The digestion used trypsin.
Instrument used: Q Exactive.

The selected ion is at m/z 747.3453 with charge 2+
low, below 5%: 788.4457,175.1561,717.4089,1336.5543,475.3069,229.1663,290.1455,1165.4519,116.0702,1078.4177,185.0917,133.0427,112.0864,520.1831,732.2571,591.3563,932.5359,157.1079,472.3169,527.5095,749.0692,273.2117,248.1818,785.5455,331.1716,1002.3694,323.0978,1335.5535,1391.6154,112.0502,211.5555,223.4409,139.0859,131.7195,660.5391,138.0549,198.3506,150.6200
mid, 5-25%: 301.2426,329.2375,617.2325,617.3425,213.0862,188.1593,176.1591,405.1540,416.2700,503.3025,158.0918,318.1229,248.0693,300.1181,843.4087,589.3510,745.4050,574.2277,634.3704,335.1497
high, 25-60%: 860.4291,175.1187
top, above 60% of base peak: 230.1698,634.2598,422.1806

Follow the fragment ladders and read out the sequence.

Precursor (2+) at m/z 747.3453: neutral mass 1492.676 Da.

y series | from C-terminus | start H2O + H+ (19.018):
y1 175.1187: +156.1009 = R
y2 335.1497: +160.0310 = C(+57.02)
y3 422.1806: +87.0309 = S
y5 634.2598: +212.0792 = a gap consistent with D + P
y? 1078.4177: +444.1579 = a gap that this step does not resolve
y? 1165.4519: +87.0342 = S
MH+ - last y ion: 328.23 = V with the terminal +229.16

b series read N-terminus first; origin at a proton (1.007):
b1 329.2375: +328.2302 = V with the terminal +229.16
b2 416.2700: +87.0325 = S
b3 503.3025: +87.0325 = S
b4 617.3425: +114.0400 = N
b5 745.4050: +128.0625 = Q
b6 860.4291: +115.0241 = D

That gives [TMT6plex]-VSSNQD<212.0792>SC[Carbamidomethyl]R; these steps do not settle the rest.

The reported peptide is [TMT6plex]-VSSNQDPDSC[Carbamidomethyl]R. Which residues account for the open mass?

The gap of 212.0792 is PD, calculated 212.080.
Whole peptide: calculated 1492.678 Da, measured 1492.676.

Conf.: confident, 99%
Peak identities:
ion	m/z
R-NH3 immonium	112.09
C(cam) immonium	133.04
y1-H2O	157.11
y1-NH3	158.09
y1	175.12
int. DP-CO	185.09
int. DP	213.09
tag ion	230.17
int. SC[Carbamidomethyl]	248.07
int. PDS	300.12
a1	301.24
y2-NH3	318.12
b1	329.24
y2	335.15
y3-NH3	405.15
b2	416.27
y3	422.18
a3	475.31
b3	503.30
y4-NH3	520.18
y10-H2O^2	574.23
a4	589.35
y5-NH3	617.23
b4	617.34
y5	634.26
a5	717.41
y6-NH3	732.26
b5	745.41
b6-NH3	843.41
b6	860.43
y9	1078.42
y10	1165.45